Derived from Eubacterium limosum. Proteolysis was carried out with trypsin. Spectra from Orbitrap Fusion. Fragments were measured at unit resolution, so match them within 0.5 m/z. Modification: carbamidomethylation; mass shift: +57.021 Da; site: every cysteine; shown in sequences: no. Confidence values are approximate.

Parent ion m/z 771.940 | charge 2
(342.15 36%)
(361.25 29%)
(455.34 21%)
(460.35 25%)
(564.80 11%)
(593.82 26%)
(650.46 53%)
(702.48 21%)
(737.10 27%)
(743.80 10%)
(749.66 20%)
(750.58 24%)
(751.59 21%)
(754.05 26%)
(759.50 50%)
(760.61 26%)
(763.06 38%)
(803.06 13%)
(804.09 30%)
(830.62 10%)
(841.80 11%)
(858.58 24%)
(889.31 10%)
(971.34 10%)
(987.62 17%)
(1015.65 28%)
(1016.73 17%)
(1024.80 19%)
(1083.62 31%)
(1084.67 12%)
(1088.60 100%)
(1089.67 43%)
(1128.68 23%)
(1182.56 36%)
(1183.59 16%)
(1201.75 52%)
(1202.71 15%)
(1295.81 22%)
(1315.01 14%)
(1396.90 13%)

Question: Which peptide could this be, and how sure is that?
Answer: NNLITEVGELVLTK
Est. probability: 0.99

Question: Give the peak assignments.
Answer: {"y10": 1088.60, "y11": 1201.75, "y7": 759.50, "y10 iso1": 1089.67, "precursor-18^2": 763.06, "b11": 1182.56, "b3": 342.15, "b10": 1083.62, "y3": 361.25, "y7 iso1": 760.61, "y4": 460.35, "y8": 858.58, "b12": 1295.81, "b4": 455.34, "y6": 702.48, "y9": 987.62, "b11 iso1": 1183.59, "y11 iso1": 1202.71, "y12": 1315.01, "b13": 1396.90, "b10 iso1": 1084.67}

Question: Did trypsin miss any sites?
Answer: No, none.

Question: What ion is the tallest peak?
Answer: m/z 1088.60 is y10: the last 10 residues (TEVGELVLTK), charge 1+.

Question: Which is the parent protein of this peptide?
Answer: Uncharacterized protein (B2M23_09760, A0AAC9QU83), residues 595 to 608 (not unique: other genes encoding it, 1).